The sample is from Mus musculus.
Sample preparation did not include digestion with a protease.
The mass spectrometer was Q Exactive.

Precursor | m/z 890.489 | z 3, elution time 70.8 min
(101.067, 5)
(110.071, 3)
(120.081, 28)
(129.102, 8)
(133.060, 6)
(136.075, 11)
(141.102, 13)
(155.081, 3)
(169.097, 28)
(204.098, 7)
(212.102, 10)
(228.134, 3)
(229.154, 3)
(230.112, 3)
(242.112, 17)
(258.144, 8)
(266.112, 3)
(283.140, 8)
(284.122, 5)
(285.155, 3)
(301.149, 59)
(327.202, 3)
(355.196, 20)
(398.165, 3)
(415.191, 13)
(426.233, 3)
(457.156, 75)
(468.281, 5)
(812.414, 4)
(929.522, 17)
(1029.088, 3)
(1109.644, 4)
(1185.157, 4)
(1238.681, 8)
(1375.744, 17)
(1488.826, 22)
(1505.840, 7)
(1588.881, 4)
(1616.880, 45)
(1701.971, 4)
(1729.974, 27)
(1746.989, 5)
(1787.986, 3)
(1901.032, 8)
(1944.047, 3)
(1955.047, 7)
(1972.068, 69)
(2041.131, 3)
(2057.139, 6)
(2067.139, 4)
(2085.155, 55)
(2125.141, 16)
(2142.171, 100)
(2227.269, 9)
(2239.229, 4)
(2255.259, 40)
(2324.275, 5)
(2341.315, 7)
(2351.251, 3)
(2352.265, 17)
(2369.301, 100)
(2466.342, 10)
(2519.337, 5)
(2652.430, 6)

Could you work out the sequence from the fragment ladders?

A precursor at m/z 890.489 with charge 3+ means a neutral mass of 2668.445 Da.

y ladder, starting at 19.018 for water plus a proton, read from the C-terminus:
y1 133.060: +114.042 = N
y2 204.098: +71.038 = A
y3 301.149: +97.051 = P
y4 415.191: +114.042 = N
Step from the last y ion to MH+: 2254.26 = unidentified residues

Here is the b series, read from the N-terminus and starting from a proton (1.007):
b 242.112: +241.105 = unidentified residues
b 355.196: +113.084 = L/I
b 468.281: +113.085 = L/I
b 1109.644: +641.363 = unidentified residues
b 1238.681: +129.037 = E
b 1375.744: +137.063 = H
b 1488.826: +113.082 = L/I
b 1616.880: +128.054 = Q
b 1729.974: +113.094 = L/I
b 1972.068: +242.094 = a gap that could be N + Q
b 2085.155: +113.087 = L/I
b 2142.171: +57.016 = G
b 2255.259: +113.088 = L/I
b 2369.301: +114.042 = N
b 2466.342: +97.041 = P
From the last b ion to the whole peptide (MH+ - H2O): 185.10 = a gap that could be A + N, or G + K, or G + Q

So far the sequence reads [241.105 Da]LL[641.363 Da]EHLQL[242.094 Da]LGLNPAN, with masses in place of the unread parts. L is written for L/I.

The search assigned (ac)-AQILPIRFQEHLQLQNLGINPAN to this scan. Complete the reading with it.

(ac)-AQ accounts for the 241.105 gap (calc. 241.106).
PIRFQ accounts for the 641.363 gap (calc. 641.365).
QN accounts for the 242.094 gap (calc. 242.102).
Total: 2668.445 Da calculated, 2668.445 Da from the precursor.

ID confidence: firm, 99%
Peak annotations:
110.071 → H immonium
120.081 → F immonium
133.060 → y1
141.102 → internal PA-28
169.097 → internal PA
204.098 → y2
212.102 → internal NP
228.134 → internal NL
242.112 → b2
283.140 → y3-18
284.122 → y3-17
285.155 → internal NLG
301.149 → y3
327.202 → a3
355.196 → b3
398.165 → y4-17
415.191 → y4
468.281 → b4
929.522 → b15^2
1109.644 → b9
1185.157 → b20^2
1238.681 → b10
1375.744 → b11
1488.826 → b12
1588.881 → a13
1616.880 → b13
1701.971 → a14
1729.974 → b14
1955.047 → b16-17
1972.068 → b16
2067.139 → b17-18
2085.155 → b17
2125.141 → b18-17
2142.171 → b18
2227.269 → a19
2255.259 → b19
2341.315 → a20
2352.265 → b20-17
2369.301 → b20
2466.342 → b21